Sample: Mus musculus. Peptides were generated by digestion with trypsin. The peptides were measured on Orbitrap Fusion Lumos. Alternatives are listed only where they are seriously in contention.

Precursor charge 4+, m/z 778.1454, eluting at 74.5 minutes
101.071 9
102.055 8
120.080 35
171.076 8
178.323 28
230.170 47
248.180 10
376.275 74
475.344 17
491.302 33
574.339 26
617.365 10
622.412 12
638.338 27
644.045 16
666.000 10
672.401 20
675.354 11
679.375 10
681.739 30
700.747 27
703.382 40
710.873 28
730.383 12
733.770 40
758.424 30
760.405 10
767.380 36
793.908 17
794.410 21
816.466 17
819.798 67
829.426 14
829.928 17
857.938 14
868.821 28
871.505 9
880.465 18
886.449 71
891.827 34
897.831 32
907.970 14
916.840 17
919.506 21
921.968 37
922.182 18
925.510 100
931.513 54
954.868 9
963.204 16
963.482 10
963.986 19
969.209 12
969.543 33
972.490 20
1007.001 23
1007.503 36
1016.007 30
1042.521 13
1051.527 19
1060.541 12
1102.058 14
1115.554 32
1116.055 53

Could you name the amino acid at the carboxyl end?
Lysine, symbol K.

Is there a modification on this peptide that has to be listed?
Yes, specifically a TMT 6/10/11-plex tag on the N-terminus, oxidation on M22, deamidation on N23 and a TMT 6/10/11-plex tag on K24.

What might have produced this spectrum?
[+229.1629]-ELEEISERLEEAGGATSAQIEM[+15.9949]N[+0.9840]K[+229.1629] - 99%

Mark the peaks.
101.071 -> imm Q, 102.055 -> imm E, 230.170 -> tag ion, 376.275 -> y1, 491.302 -> y2, 574.339 -> y3-CH4SO, 638.338 -> y3, 703.382 -> y4-CH4SO, 730.383 -> b4, 767.380 -> y4, 793.908 -> b11++, 794.410 -> b11++ 13C, 816.466 -> y5-CH4SO, 829.426 -> b12++, 829.928 -> b12++ 13C, 857.938 -> b13++, 880.465 -> y5, 886.449 -> b14++, 921.968 -> b15++, 963.482 -> b16-H2O++, 963.986 -> b16-NH3++, 972.490 -> b16++, 1007.001 -> b17-H2O++, 1007.503 -> b17-NH3++, 1016.007 -> b17++, 1042.521 -> b18-H2O++, 1051.527 -> b18++, 1115.554 -> b19++, 1116.055 -> b19++ 13C

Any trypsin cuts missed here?
missed=1; after R8.